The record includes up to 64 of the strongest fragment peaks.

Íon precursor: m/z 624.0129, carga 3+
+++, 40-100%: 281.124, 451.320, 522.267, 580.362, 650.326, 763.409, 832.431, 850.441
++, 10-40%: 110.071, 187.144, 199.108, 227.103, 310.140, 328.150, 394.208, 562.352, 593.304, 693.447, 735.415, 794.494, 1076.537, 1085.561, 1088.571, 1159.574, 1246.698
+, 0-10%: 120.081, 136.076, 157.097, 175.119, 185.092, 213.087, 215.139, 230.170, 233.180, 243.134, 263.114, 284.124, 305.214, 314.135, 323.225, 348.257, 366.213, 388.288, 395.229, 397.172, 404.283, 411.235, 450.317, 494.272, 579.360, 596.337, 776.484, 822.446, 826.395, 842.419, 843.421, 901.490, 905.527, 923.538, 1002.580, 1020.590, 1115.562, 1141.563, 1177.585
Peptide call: (+42.01)-THLQAGLSPETLEK(+304.21) - near certain, 99%
PTMs: acetylation on the N-terminus and a TMTpro tag on K14 | Chemical formula: C76[13C]7H137N19[15N]2O27 | Precursor mass error: +0.0 ppm | Bond coverage: 12 of 13 | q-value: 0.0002 | Order taken from the database: T1-H2
Explained peaks:
451.32 y1 +K(+304.21)
580.36 y2 +E
693.45 y3 +L
794.49 y4 +T
923.54 y5 +E
1020.59 y6 +P
281.12 b2 +(+42.01)-TH
394.21 b3 +L
522.27 b4 +Q
593.30 b5 +A
650.33 b6 +G
763.41 b7 +L
850.44 b8 +S
1076.54 b10 +PE
1177.59 b11 +T
562.35 y2-H2O
776.48 y4-H2O
905.53 y5-H2O
1002.58 y6-H2O
263.11 b2-H2O
832.43 b8-H2O
1159.57 b11-H2O
366.21 a3
494.27 a4
735.42 a7
822.45 a8
157.10 int SP-CO
185.09 int SP
187.14 int TL-CO
199.11 int PE-CO
215.14 int TL
227.10 int PE
243.13 int LE
310.14 int PET-H2O
314.14 int SPE
328.15 int PET
110.07 imm H
305.21 cleaved tag

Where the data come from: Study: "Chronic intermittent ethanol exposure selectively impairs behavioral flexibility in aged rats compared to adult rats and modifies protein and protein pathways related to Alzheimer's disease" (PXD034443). The sample analysed here came from Rattus norvegicus. Experimental condition: material: hippocampus; time: aged (70 weeks old at start); tmt mix: ethanol gavage and water gavage rats; fraction: 16. Enzyme used for proteolysis: trypsin. Recorded on Q Exactive HF.